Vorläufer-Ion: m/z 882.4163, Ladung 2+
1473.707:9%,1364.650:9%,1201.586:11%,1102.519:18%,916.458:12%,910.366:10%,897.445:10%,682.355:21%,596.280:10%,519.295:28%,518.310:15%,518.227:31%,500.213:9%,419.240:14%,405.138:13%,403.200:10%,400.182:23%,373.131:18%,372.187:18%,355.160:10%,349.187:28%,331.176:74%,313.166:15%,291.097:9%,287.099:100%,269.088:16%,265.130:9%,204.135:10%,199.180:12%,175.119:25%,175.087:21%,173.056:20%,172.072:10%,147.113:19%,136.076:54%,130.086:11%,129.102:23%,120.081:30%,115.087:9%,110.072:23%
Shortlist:
1) DGNLYVADAYYGIW(+15.99)K [0.90]
Modified residues: oxidation on W14
Elemental formula: C83H114N18O25
Monoisotopic mass: 1762.8203 Da
Mass error: -1.2 ppm
Bond coverage: 10 of 14
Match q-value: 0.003
Stretches of unproven order: D1-G2, A7-D8, A9-Y10, G12-I13
Fragment assignments:
147.113 y1
349.187 y2
519.295 y4
682.355 y5
916.458 y7
1102.519 y9
1201.586 y10
1364.650 y11
173.056 b2
287.099 b3
400.182 b4
129.102 y1-H2O
130.086 y1-NH3
331.176 y2-H2O
269.088 b3-H2O
372.187 a4
172.072 int(GN)
136.076 imm Y

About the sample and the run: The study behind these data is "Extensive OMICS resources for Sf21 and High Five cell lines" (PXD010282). Species in the dataset: Spodoptera frugiperda and Trichoplusia ni. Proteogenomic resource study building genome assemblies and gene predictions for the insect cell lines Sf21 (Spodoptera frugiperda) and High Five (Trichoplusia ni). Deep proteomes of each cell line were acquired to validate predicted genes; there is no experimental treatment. Peptides were produced with trypsin as the protease. Fragments with a clear isotope pattern were recalculated as singly charged ions.